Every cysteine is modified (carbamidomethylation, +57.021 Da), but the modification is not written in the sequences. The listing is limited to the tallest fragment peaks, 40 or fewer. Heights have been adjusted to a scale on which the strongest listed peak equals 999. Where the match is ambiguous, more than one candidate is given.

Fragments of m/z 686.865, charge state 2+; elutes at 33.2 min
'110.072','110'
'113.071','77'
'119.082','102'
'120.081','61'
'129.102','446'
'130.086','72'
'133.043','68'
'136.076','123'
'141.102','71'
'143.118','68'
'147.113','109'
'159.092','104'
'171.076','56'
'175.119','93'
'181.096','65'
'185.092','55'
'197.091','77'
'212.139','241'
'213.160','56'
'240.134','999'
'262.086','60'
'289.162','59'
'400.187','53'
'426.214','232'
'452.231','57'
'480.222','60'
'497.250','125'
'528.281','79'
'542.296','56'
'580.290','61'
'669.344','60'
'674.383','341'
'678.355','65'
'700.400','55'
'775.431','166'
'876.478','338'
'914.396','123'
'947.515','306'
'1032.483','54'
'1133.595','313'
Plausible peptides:
* (+26.02)-VNWATTPSSQKK (confidence 0.85)
* something unlisted (confidence 0.15)
PTMs: an acetaldehyde adduct on the N-terminus | Bonds covered: 6 of 11 | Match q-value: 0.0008 | Precursor neutral mass: 1371.715 Da
Peak assignments: 129.102 -> y(1)-H2O, 130.086 -> y(1)-NH3, 147.113 -> y(1), 159.092 -> Imm-W, 185.092 -> internal-PS, 212.139 -> a(2), 240.134 -> b(2), 426.214 -> b(3), 480.222 -> b(4)-NH3, 497.250 -> b(4), 528.281 -> internal-PSSQK, 580.290 -> b(5)-H2O, 674.383 -> y(6), 678.355 -> precursor-NH3++, 775.431 -> y(7), 876.478 -> y(8), 947.515 -> y(9), 1133.595 -> y(10)

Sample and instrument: The material is from Homo sapiens. Recorded for this sample: strain: LN308 glioblastoma cell line; material: conditioned medium (secretome); medium: serum-free DMEM; extract: ethanol-precipitated proteins, tryptic digest. Protein digestion was performed with trypsin. The fragmentation method was HCD, and the measurements were made on Q Exactive.